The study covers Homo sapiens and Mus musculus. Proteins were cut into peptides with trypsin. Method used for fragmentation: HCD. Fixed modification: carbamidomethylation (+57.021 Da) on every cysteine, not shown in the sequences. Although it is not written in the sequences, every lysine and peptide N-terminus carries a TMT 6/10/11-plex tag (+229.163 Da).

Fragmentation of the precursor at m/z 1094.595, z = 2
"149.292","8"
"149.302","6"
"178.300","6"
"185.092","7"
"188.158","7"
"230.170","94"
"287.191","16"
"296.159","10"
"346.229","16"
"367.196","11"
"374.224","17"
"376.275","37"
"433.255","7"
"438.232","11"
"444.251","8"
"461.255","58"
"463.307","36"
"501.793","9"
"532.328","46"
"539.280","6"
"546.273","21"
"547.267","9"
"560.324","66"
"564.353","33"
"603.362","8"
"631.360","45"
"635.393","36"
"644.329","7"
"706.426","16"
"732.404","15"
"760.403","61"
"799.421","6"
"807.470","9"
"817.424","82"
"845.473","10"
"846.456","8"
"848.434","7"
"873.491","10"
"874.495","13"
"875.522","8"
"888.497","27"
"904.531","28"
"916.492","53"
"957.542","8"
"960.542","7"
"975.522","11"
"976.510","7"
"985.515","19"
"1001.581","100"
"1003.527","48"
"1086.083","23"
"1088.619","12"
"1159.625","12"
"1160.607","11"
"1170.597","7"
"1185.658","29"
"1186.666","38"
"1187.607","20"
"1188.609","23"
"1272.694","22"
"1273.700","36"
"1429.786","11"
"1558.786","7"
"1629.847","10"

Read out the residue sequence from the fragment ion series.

For the precursor at m/z 1094.595 in charge state 2+, the neutral mass is 2187.175 Da.

y series (read from the C-terminus; start 19.018, water plus a proton):
y1 376.275: +357.257 = K(+229.16)
y2 463.307: +87.032 = S
y3 564.353: +101.046 = T
y4 635.393: +71.040 = A
y5 706.426: +71.033 = A
y6 807.470: +101.044 = T
y7 904.531: +97.061 = P
y8 1001.581: +97.050 = P
y9 1088.619: +87.038 = S
y10 1185.658: +97.039 = P
y11 1272.694: +87.036 = S
Gap from the last y ion to MH+: 915.49 = a gap of unknown composition

b series read N-terminus first; origin at a proton (1.007):
b1 287.191: +286.184 = G with the terminal +229.16
b2 374.224: +87.033 = S
b3 461.255: +87.031 = S
b4 560.324: +99.069 = V
b5 631.360: +71.036 = A
b6 760.403: +129.043 = E
b7 817.424: +57.021 = G
b8 916.492: +99.068 = V
b9 1003.527: +87.035 = S
b11 1187.607: +184.080 = perhaps P + S (order unknown)

The match is the peptide GSSVAEGVSPSPPTAATSK. Its calculated mass is 2187.179 Da.

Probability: 99%
Labelled peaks:
m/z 1001.581: y8
m/z 230.170: cleaved tag
m/z 817.424: b7
m/z 560.324: b4
m/z 760.403: b6
m/z 461.255: b3
m/z 916.492: b8
m/z 1003.527: b9
m/z 532.328: a4
m/z 631.360: b5
m/z 1186.666: y10+i
m/z 376.275: y1
m/z 463.307: y2
m/z 635.393: y4
m/z 564.353: y3
m/z 1185.658: y10
m/z 904.531: y7
m/z 888.497: a8
m/z 1188.609: b11+i
m/z 1086.083: precursor-NH3^2
m/z 1272.694: y11
m/z 1187.607: b11
m/z 985.515: b9-H2O
m/z 374.224: b2
m/z 706.426: y5
m/z 287.191: b1
m/z 346.229: a2
m/z 732.404: a6
m/z 1088.619: y9
m/z 438.232: PPTAA internal
m/z 367.196: PPTA internal
m/z 296.159: PPT internal
m/z 807.470: y6
m/z 603.362: a5
m/z 185.092: SP internal
m/z 799.421: b7-H2O
m/z 539.280: PPTAAT internal